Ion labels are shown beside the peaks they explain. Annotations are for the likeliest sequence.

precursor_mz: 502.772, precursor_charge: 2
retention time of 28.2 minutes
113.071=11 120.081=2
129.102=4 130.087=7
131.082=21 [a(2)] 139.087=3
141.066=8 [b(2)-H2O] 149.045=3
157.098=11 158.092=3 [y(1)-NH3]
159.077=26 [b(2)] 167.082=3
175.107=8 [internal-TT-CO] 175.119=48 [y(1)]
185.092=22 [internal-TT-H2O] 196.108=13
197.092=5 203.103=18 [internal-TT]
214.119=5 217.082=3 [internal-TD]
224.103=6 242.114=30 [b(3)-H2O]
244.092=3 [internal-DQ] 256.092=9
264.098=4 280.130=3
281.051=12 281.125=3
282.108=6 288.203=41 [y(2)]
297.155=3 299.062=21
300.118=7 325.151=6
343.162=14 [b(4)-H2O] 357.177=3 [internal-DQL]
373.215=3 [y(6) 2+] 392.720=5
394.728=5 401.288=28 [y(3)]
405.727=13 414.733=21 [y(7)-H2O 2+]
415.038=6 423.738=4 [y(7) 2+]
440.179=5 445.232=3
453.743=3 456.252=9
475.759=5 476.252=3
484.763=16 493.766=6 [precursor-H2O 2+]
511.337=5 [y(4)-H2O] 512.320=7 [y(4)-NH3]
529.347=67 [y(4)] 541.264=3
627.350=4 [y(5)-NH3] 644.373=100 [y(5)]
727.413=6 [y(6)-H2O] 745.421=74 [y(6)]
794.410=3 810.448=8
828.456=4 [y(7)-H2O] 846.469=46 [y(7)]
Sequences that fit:
- GTTTDQLLR: 99%
Modified residues: none | Calculated monoisotopic mass: 1003.5298 Da | Backbone bonds with an ion: 7 of 8 | Protein match: KN motif and ankyrin repeat domain-containing protein 4 (KANK4, Q5T7N3) | Protein's organism: Homo sapiens

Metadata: The sample derives from Homo sapiens. The spectra were recorded with HCD fragmentation.